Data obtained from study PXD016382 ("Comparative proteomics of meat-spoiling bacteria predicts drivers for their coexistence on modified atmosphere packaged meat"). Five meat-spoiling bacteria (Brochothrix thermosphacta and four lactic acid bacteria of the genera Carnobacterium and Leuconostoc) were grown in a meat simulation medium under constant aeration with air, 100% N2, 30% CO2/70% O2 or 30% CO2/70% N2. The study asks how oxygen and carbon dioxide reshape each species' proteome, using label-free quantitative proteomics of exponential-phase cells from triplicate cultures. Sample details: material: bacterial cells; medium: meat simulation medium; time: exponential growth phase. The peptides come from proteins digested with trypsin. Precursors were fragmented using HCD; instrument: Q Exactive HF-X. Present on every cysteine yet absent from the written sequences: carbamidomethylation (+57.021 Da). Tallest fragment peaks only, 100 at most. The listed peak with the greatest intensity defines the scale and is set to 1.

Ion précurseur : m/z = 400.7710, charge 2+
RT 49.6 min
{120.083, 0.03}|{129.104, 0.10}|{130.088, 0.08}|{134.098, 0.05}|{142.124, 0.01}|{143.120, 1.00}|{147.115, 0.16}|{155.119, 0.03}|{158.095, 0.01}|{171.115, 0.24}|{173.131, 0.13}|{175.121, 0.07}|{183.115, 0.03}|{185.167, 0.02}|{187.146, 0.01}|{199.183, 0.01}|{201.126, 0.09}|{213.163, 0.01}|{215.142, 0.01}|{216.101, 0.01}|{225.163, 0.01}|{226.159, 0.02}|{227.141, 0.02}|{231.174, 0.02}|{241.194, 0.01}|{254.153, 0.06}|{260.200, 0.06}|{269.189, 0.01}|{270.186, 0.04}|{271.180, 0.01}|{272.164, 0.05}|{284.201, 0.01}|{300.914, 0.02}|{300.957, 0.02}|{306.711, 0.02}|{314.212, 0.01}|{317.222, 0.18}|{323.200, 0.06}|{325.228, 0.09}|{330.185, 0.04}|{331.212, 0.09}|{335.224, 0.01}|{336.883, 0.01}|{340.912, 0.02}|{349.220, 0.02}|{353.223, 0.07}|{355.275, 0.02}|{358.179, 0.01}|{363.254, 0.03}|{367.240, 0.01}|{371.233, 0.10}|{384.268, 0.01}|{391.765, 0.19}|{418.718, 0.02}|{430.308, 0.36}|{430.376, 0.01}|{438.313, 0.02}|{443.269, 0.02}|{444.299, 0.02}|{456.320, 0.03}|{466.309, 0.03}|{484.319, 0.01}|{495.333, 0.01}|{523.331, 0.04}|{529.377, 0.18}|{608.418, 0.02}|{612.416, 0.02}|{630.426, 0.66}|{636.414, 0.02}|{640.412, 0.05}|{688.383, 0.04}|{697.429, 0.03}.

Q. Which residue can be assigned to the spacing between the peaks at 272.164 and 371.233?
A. The distance between the peaks is 99.069, which fits the residue mass of valine (V), 99.068.

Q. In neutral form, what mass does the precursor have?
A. The neutral mass is 799.527 Da, from (m/z − 1.00728) × 2.

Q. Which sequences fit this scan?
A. GLTVLGIK 99%

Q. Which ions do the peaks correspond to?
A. y1-H2O = 129.104 | y1-NH3 = 130.088 | a2 = 143.120 | y1 = 147.115 | b2 = 171.115 | internal TV-CO = 173.131 | internal TV-H2O = 183.115 | internal VL-CO = 185.167 | internal LT-CO = 187.146 | internal TV = 201.126 | internal VL = 213.163 | internal LT = 215.142 | b3-H2O = 254.153 | y2 = 260.200 | internal VLG = 270.186 | b3 = 272.164 | internal LGI = 284.201 | y6-H2O^2 = 306.711 | internal LTV = 314.212 | y3 = 317.222 | b4-H2O = 353.223 | y7-H2O^2 = 363.254 | b4 = 371.233 | p-H2O^2 = 391.765 | y4 = 430.308 | a5 = 456.320 | b5-H2O = 466.309 | b5 = 484.319 | b6-H2O = 523.331 | y5 = 529.377 | y6-H2O = 612.416 | y6 = 630.426 | b7-H2O = 636.414

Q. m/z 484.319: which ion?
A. It is b5 at m/z 484.319: the first 5 residues (GLTVL), charge 1+.

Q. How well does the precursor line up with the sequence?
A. +13.4 ppm, based on a calculated m/z of 400.7656.

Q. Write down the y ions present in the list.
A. y1, y2, y3, y4, y5 and y6.

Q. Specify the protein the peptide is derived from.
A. Pyrophosphatase PpaX (ppaX, A0AAW9K5U3, Carnobacterium maltaromaticum), residues 115 to 122.